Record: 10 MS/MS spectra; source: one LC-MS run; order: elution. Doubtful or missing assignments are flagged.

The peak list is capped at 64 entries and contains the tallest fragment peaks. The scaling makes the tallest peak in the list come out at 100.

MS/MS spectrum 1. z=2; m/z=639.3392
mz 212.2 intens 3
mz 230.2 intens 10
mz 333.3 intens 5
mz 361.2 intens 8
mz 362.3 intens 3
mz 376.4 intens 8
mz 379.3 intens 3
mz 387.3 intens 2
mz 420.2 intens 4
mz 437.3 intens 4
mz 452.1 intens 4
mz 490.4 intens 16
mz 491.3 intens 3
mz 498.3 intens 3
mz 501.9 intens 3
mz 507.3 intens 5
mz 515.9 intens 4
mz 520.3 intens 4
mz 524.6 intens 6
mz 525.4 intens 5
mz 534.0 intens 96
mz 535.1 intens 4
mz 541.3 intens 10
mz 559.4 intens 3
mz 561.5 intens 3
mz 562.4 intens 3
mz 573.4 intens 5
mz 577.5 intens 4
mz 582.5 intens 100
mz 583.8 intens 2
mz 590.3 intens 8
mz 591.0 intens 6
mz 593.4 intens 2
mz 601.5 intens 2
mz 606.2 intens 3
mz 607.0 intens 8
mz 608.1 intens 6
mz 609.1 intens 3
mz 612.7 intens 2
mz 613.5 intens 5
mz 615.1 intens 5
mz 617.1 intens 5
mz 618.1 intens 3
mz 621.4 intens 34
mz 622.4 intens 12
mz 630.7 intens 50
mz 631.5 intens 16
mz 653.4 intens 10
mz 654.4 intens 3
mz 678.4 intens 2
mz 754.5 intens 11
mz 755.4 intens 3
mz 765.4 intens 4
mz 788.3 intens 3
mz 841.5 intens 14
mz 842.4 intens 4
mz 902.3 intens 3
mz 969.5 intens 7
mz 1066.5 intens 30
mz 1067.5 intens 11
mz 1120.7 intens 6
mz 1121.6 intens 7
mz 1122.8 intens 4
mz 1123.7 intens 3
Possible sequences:
  NPPGASTYNK(tmt) [99%]
Chemical formula: C53[13C]4H89N14[15N]O18
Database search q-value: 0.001
Protein's organism: Homo sapiens
Annotated peaks: 376.4 -> y(1) +K(tmt), 490.4 -> y(2) +N, 653.4 -> y(3) +Y, 754.5 -> y(4) +T, 841.5 -> y(5) +S, 969.5 -> y(7) +GA, 1066.5 -> y(8) +P, 534.0 -> y(8)^2, 582.5 -> y(9)^2 +P, 212.2 -> b(2) +NP, 437.3 -> b(5) +PGA, 788.3 -> b(8) +STY, 902.3 -> b(9) +N, 420.2 -> b(5)-NH3, 507.3 -> b(6)-NH3, 630.7 -> precursor-H2O^2, 491.3 -> y(2) iso1, 654.4 -> y(3) iso1, 755.4 -> y(4) iso1, 842.4 -> y(5) iso1, 1067.5 -> y(8) iso1

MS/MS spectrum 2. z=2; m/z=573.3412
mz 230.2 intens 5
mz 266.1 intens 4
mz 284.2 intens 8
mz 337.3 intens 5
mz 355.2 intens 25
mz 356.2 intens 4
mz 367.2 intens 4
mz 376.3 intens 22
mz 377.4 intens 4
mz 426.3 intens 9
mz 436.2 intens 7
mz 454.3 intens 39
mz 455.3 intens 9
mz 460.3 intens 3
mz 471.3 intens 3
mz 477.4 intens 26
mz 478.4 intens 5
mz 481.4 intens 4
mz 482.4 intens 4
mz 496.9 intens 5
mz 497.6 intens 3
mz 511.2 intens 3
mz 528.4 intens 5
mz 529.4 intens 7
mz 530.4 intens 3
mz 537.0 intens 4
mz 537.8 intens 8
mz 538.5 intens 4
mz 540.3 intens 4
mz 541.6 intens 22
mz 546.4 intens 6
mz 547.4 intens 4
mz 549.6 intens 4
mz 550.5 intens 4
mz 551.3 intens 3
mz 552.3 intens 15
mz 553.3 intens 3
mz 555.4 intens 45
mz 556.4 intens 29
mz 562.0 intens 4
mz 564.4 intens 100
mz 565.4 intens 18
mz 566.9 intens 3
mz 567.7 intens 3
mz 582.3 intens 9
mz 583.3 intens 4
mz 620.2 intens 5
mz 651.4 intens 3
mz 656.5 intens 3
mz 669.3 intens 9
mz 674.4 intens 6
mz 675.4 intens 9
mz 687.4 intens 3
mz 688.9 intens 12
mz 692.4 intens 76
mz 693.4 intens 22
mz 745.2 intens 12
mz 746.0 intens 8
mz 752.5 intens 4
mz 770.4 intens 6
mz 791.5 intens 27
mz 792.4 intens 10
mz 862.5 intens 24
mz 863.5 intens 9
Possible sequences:
  SPVAVQSTK(tmt) [99%]
Chemical formula: C47[13C]4H89N12[15N]O16
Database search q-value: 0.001
Protein's organism: Homo sapiens
Annotated peaks: 376.3 -> y(1) +K(tmt), 477.4 -> y(2) +T, 692.4 -> y(4) +QS, 791.5 -> y(5) +V, 862.5 -> y(6) +A, 284.2 -> b(3) +SPV, 355.2 -> b(4) +A, 454.3 -> b(5) +V, 582.3 -> b(6) +Q, 669.3 -> b(7) +S, 770.4 -> b(8) +T, 460.3 -> y(2)-NH3, 546.4 -> y(3)-H2O, 674.4 -> y(4)-H2O, 675.4 -> y(4)-NH3, 266.1 -> b(3)-H2O, 436.2 -> b(5)-H2O, 651.4 -> b(7)-H2O, 752.5 -> b(8)-H2O, 426.3 -> a(5), 356.2 -> b(4) iso1, 377.4 -> y(1) iso1, 455.3 -> b(5) iso1, 478.4 -> y(2) iso1, 583.3 -> b(6) iso1, 693.4 -> y(4) iso1, 792.4 -> y(5) iso1, 863.5 -> y(6) iso1

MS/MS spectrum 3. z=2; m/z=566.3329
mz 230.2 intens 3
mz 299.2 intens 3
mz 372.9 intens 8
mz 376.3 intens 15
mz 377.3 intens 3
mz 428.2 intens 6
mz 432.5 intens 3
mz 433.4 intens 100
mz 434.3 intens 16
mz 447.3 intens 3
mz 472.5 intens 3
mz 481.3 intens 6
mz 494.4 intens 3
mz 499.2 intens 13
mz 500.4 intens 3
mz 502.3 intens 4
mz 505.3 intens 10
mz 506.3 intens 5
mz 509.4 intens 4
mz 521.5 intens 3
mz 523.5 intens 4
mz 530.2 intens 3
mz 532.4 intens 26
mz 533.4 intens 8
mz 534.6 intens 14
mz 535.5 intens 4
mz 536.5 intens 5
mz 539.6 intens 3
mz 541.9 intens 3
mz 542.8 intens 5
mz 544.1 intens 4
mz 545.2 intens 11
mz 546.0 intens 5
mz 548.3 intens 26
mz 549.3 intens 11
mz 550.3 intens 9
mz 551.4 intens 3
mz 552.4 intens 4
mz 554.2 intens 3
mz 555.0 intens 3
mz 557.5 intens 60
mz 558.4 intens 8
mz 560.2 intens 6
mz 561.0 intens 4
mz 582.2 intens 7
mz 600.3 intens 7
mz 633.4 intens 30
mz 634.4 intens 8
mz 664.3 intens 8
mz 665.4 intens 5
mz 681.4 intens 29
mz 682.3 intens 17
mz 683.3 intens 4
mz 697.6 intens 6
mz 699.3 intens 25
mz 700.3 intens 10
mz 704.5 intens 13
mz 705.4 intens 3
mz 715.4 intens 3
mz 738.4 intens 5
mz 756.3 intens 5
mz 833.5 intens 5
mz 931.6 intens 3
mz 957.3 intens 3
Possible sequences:
  LGQEATVGK(tmt) [99%]
Chemical formula: C46[13C]4H87N12[15N]O16
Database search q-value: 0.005
Protein's organism: Homo sapiens
Annotated peaks: 376.3 -> y(1) +K(tmt), 433.4 -> y(2) +G, 532.4 -> y(3) +V, 633.4 -> y(4) +T, 704.5 -> y(5) +A, 833.5 -> y(6) +E, 299.2 -> b(3) +LGQ, 428.2 -> b(4) +E, 499.2 -> b(5) +A, 600.3 -> b(6) +T, 699.3 -> b(7) +V, 756.3 -> b(8) +G, 582.2 -> b(6)-H2O, 681.4 -> b(7)-H2O, 738.4 -> b(8)-H2O, 557.5 -> precursor-H2O^2, 377.3 -> y(1) iso1, 434.3 -> y(2) iso1, 500.4 -> b(5) iso1, 533.4 -> y(3) iso1, 634.4 -> y(4) iso1, 700.3 -> b(7) iso1, 705.4 -> y(5) iso1

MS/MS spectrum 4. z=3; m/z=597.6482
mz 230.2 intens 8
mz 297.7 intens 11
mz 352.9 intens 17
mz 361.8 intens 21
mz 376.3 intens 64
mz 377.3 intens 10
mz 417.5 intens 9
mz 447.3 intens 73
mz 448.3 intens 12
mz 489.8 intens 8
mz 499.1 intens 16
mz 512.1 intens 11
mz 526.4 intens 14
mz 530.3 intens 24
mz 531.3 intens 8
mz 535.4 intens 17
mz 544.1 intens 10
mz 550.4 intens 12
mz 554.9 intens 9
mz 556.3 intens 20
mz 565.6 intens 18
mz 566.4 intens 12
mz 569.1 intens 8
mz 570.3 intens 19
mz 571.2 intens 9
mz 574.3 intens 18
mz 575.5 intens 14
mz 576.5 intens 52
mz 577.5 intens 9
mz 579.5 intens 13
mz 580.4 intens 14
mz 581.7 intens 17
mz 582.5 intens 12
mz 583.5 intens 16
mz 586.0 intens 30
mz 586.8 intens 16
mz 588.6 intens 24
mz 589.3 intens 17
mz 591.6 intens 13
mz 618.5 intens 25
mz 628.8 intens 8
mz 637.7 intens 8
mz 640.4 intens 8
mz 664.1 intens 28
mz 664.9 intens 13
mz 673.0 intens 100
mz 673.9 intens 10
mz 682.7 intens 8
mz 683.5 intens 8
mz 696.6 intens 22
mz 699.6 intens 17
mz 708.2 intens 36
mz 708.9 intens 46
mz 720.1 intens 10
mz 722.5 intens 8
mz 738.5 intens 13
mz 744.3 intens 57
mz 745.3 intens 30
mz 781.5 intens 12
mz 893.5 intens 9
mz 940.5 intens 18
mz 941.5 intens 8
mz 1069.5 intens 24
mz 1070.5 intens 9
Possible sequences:
  DNGIRPSSLEQM(ox)AK(tmt) [99%]
Chemical formula: C71[13C]4H128N21[15N]O26S
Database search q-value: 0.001
Protein's organism: Homo sapiens
Annotated peaks: 376.3 -> y(1) +K(tmt), 447.3 -> y(2) +A, 297.7 -> y(3)^2 +M(ox), 722.5 -> y(4) +Q, 570.3 -> y(8)^2, 618.5 -> y(9)^2 +P, 696.6 -> y(10)^2 +R, 781.5 -> y(12)^2 +GI, 230.2 -> b(2) +DN, 556.3 -> b(5) +GIR, 940.5 -> b(9), 1069.5 -> b(10) +E, 535.4 -> b(10)^2, 673.0 -> b(12)^2 +QM(ox), 708.2 -> b(13)^2 +A, 576.5 -> y(3)-H2O, 361.8 -> y(4)^2 or b(7)-H2O^2, 526.4 -> y(7)^2 or b(10)-H2O^2, 377.3 -> y(1) iso1, 448.3 -> y(2) iso1, 577.5 -> y(3)-H2O iso1, 941.5 -> b(9) iso1, 1070.5 -> b(10) iso1

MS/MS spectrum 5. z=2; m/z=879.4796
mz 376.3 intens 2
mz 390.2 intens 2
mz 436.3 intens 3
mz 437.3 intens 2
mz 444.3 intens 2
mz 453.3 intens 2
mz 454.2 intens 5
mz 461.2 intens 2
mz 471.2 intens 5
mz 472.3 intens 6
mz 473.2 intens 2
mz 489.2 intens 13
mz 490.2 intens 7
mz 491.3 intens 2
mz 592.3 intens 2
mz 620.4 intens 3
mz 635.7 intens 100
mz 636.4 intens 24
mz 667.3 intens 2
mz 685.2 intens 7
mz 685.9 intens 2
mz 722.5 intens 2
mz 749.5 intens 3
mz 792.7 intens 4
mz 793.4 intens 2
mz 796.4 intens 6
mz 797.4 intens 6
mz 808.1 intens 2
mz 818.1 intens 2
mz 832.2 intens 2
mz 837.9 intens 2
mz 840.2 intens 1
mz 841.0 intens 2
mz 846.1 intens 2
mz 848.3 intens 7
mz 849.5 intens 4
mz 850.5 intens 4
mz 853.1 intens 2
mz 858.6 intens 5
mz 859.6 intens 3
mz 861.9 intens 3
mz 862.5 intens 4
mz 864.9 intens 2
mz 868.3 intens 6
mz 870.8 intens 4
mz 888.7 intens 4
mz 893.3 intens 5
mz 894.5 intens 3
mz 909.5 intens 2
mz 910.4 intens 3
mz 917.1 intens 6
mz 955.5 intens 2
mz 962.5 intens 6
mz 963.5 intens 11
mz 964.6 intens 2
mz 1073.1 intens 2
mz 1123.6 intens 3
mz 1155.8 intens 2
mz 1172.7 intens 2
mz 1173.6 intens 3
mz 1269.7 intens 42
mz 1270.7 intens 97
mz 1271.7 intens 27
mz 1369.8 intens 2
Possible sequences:
  SSSQVPPILQETDK(tmt) [99%]
Chemical formula: C73[13C]4H129N18[15N]O27
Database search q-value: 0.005
Protein's organism: Homo sapiens
Annotated peaks: 376.3 -> y(1) +K(tmt), 592.3 -> y(3) +TD, 962.5 -> y(6) +LQE, 1172.7 -> y(8) +PI, 1269.7 -> y(9) +P, 635.7 -> y(9)^2, 489.2 -> b(5), 796.4 -> b(8) +PPI, 909.5 -> b(9) +L, 471.2 -> b(5)-H2O, 472.3 -> b(5)-NH3, 461.2 -> a(5)

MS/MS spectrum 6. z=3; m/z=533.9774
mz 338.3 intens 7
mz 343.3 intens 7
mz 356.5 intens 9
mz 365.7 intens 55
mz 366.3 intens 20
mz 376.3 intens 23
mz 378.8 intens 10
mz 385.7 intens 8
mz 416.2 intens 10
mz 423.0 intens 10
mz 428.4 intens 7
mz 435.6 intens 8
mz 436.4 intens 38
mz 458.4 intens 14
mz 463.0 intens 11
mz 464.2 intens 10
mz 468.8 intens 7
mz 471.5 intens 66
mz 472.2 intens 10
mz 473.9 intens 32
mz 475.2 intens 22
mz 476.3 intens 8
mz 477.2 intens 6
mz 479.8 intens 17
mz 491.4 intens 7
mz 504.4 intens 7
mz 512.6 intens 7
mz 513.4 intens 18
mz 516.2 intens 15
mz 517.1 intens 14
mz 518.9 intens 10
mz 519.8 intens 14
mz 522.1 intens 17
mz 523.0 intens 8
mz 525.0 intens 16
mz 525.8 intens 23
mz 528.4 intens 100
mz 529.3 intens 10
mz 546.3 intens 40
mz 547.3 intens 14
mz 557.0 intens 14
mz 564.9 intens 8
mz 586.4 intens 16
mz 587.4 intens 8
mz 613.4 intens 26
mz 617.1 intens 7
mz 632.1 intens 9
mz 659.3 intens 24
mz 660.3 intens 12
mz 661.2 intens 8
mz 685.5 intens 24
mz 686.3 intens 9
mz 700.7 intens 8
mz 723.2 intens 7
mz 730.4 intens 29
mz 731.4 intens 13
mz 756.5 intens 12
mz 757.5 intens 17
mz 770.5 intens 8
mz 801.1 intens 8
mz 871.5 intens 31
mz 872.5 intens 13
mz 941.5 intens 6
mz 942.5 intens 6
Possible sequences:
  (tmt)-VVTGVANALAHRY [99%]
Chemical formula: C69[13C]4H119N20[15N]O19
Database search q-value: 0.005
Protein's organism: Bos taurus
Annotated peaks: 338.3 -> y(2) +RY, 475.2 -> y(3) +H, 546.3 -> y(4) +A, 659.3 -> y(5) +L, 730.4 -> y(6) +A, 365.7 -> y(6)^2, 423.0 -> y(7)^2 +N, 458.4 -> y(8)^2 +A, 428.4 -> b(2) +(tmt)-VV, 586.4 -> b(4) +TG, 685.5 -> b(5) +V, 756.5 -> b(6) +A, 378.8 -> b(6)^2, 941.5 -> b(8) +NA, 471.5 -> b(8)^2, 632.1 -> b(11)^2 +LAH, 473.9 -> b(12)^3 +R, 518.9 -> b(9)-H2O^2, 476.3 -> y(3) iso1, 547.3 -> y(4) iso1, 587.4 -> b(4) iso1, 660.3 -> y(5) iso1, 686.3 -> b(5) iso1, 731.4 -> y(6) iso1

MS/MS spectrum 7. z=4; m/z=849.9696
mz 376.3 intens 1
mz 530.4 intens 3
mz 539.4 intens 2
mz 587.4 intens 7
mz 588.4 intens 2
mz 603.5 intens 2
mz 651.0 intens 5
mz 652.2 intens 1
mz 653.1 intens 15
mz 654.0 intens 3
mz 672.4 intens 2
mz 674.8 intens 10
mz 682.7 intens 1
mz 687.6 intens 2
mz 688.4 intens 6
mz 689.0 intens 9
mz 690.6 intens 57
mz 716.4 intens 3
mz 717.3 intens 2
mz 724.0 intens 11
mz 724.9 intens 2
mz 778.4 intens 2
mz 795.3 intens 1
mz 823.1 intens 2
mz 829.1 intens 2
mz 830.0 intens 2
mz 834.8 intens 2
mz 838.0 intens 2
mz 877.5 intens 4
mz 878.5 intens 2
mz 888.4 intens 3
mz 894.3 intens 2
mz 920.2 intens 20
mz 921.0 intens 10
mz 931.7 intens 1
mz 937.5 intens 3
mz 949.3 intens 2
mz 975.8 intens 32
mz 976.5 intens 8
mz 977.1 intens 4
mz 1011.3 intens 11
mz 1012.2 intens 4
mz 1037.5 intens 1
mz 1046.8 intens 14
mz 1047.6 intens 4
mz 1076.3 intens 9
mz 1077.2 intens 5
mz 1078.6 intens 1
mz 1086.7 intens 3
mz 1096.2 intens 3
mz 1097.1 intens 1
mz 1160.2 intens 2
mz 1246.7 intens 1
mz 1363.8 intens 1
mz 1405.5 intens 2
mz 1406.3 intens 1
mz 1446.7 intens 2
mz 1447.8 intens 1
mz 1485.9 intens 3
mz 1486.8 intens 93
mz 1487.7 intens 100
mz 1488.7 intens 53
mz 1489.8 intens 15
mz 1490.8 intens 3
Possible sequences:
  (tmt)-DFGSAAVSLQVAAPYSK(tmt)PSMTLEPNK(tmt) isolated at M+1 [99%]
Chemical formula: C144[13C]12H250N33[15N]3O45S
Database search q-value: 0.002
Protein's organism: Homo sapiens
Annotated peaks: 587.4 -> y(3) +PNK(tmt), 716.4 -> y(4) +E, 975.8 -> y(13)^2, 651.0 -> y(13)^3, 1011.3 -> y(14)^2 +A, 674.8 -> y(14)^3, 1046.8 -> y(15)^2 +A, 1096.2 -> y(16)^2 +V, 1160.2 -> y(17)^2 +Q, 778.4 -> b(6), 877.5 -> b(7) +V, 653.1 -> b(11)^2, 1446.7 -> b(13) +AA, 724.0 -> b(13)^2, 1076.3 -> b(17)^2, 1405.5 -> b(23)^2, 888.4 -> b(16)-H2O^2, 588.4 -> y(3) iso1, 717.3 -> y(4) iso1, 878.5 -> b(7) iso1, 1447.8 -> b(13) iso1

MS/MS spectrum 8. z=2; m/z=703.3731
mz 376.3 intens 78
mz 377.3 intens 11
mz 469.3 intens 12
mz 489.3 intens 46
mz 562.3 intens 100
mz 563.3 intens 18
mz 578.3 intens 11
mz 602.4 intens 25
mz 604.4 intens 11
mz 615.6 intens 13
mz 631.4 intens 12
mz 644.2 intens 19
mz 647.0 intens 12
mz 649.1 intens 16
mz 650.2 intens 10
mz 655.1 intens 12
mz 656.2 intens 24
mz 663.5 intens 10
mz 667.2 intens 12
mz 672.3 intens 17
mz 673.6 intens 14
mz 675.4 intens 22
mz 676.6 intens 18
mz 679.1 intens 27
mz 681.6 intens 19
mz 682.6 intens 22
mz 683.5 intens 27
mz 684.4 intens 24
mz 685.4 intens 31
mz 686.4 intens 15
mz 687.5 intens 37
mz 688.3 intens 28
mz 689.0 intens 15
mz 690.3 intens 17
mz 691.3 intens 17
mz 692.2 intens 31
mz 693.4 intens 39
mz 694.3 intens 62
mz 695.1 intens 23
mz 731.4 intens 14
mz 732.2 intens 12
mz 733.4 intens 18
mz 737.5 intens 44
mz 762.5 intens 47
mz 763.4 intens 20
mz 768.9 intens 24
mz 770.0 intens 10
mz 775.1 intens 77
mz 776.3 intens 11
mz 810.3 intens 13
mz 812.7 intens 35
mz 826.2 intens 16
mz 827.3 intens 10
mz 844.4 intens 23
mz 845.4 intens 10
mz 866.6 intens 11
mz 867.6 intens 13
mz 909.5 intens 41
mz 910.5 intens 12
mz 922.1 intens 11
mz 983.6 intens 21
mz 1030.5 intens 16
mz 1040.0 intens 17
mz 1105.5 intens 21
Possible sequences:
  YEGFFSLWK(tmt) [99%]
Chemical formula: C68[13C]4H97N12[15N]O16
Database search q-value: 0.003
Protein's organism: Homo sapiens
Annotated peaks: 376.3 -> y(1) +K(tmt), 562.3 -> y(2) +W, 675.4 -> y(3) +L, 762.5 -> y(4) +S, 909.5 -> y(5) +F, 644.2 -> b(5), 731.4 -> b(6) +S, 844.4 -> b(7) +L, 1030.5 -> b(8) +W, 694.3 -> precursor-H2O^2, 377.3 -> y(1) iso1, 563.3 -> y(2) iso1, 763.4 -> y(4) iso1, 845.4 -> b(7) iso1, 910.5 -> y(5) iso1

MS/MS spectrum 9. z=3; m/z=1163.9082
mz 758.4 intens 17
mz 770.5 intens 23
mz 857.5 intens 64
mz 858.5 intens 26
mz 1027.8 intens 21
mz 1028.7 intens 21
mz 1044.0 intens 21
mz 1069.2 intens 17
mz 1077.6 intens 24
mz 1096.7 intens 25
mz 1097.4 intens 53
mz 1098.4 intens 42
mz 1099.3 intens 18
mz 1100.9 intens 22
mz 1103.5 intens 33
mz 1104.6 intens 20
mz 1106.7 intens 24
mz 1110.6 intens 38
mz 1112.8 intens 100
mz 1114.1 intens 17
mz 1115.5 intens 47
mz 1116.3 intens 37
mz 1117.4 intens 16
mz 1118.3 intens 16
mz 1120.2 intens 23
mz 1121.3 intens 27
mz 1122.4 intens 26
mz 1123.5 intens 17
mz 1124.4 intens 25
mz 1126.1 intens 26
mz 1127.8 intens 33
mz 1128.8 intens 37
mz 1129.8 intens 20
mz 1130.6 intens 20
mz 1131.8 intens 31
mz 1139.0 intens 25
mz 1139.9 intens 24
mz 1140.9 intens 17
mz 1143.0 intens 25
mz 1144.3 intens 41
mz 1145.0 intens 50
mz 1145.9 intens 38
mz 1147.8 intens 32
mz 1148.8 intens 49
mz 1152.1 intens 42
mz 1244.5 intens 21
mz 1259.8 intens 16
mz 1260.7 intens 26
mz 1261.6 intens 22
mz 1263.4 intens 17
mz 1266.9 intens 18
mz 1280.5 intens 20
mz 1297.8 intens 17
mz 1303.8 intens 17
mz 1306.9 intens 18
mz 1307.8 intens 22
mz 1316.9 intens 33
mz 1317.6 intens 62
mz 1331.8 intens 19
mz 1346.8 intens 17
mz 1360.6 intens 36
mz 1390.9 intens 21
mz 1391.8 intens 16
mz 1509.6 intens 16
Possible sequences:
  (tmt)-AEQSISEEPGWEEEEEELMGISPISPK(tmt) isolated at M+1 [80%]
Annotated peaks: 770.5 -> y(5), 857.5 -> y(6) +S, 1027.8 -> y(8) +GI, 1145.0 -> y(18)^2, 758.4 -> b(5), 1103.5 -> b(8) +SEE, 1316.9 -> b(21)^2, 1360.6 -> b(22)^2 +S, 1307.8 -> b(21)-H2O^2, 858.5 -> y(6) iso1, 1104.6 -> b(8) iso1

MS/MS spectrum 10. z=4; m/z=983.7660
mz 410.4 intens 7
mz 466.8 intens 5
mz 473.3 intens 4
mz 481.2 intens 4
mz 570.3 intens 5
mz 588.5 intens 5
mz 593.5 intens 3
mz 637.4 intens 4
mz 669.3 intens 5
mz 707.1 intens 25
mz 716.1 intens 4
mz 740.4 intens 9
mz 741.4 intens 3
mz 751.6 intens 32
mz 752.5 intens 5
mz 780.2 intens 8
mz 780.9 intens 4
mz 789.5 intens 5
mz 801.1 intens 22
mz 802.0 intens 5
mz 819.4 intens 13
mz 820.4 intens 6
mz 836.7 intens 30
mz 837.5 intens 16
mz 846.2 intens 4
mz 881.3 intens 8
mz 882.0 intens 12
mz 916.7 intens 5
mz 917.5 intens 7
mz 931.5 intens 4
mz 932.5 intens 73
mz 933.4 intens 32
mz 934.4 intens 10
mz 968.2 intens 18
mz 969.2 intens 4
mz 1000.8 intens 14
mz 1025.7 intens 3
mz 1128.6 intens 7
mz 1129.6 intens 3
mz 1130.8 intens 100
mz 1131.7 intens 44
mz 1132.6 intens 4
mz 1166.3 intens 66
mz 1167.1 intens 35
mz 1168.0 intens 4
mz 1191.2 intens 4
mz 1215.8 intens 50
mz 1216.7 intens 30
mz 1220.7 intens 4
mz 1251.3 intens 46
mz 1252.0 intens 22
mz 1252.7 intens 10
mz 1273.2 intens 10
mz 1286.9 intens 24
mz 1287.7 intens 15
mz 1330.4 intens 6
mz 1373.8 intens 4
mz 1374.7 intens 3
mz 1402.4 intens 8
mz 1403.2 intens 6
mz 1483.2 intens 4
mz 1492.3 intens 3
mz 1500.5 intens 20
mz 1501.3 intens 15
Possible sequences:
  (tmt)-GADFQALPVGSSAAVAPLGLQLMC(cam)TAPPGAVQGHWAR isolated at M+1 [90%]
Chemical formula: C172[13C]4H277N48[15N]O49S2
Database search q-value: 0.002
Protein's organism: Homo sapiens
Annotated peaks: 588.5 -> y(11)^2, 1025.7 -> y(19)^2, 1130.8 -> y(21)^2 +PL, 1166.3 -> y(22)^2 +A, 1215.8 -> y(23)^2 +V, 1251.3 -> y(24)^2 +A, 1286.9 -> y(25)^2 +A, 1330.4 -> y(26)^2 +S, 1373.8 -> y(27)^2 +S, 1402.4 -> y(28)^2 +G, 968.2 -> y(29)^3 +V, 1500.5 -> y(30)^2 +P, 1000.8 -> y(30)^3, 473.3 -> b(3) +(tmt)-GAD, 819.4 -> b(6) +FQA, 932.5 -> b(7) +L, 1128.6 -> b(9) +PV, 751.6 -> b(14)^2, 801.1 -> b(15)^2 +V, 881.3 -> y(26)-H2O^3, 820.4 -> b(6) iso1, 933.4 -> b(7) iso1, 1129.6 -> b(9) iso1

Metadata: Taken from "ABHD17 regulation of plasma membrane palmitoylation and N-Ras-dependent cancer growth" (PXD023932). Sampled organism(s): Homo sapiens. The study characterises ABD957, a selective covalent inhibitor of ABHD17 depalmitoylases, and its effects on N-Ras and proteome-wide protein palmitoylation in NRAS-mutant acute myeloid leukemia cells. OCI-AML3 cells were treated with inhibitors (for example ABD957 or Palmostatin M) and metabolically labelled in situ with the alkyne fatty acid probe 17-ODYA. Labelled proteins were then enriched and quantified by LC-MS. Experimental condition: strain: OCI-AML3; material: cells. Protease for the digest: trypsin. Fragmented by CID. The fragment scans are low resolution (about ±0.5 m/z).